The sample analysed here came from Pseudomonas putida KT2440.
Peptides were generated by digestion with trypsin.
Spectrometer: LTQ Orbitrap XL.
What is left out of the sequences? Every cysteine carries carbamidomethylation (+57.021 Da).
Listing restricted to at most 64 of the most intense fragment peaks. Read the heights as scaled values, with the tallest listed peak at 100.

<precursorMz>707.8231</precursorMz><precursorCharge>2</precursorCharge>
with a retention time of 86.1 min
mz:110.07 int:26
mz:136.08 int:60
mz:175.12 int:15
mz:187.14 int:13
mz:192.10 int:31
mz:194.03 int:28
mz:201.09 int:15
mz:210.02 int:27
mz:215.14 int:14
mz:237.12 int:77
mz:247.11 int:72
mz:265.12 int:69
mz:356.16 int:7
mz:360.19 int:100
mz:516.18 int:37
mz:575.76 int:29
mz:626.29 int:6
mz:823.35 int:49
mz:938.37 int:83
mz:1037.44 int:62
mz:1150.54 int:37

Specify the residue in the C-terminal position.
A, alanine.

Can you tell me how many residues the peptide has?
Its length is 12 residues.

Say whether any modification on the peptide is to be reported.
None.

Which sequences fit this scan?
YTLVDGHICHEA - 99%

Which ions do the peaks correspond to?
356.16 (y3+) | 516.18 (y4+) | 823.35 (y7+) | 938.37 (y8+) | 1037.44 (y9+) | 1150.54 (y10+) | 575.76 (y10++) | 626.29 (y11++) | 265.12 (b2+) | 201.09 (y2-H2O+) | 247.11 (b2-H2O+) | 360.19 (b3-H2O+) | 237.12 (a2+) | 187.14 (internal-TL-CO) | 215.14 (internal-TL) | 110.07 (imm(H)) | 136.08 (imm(Y))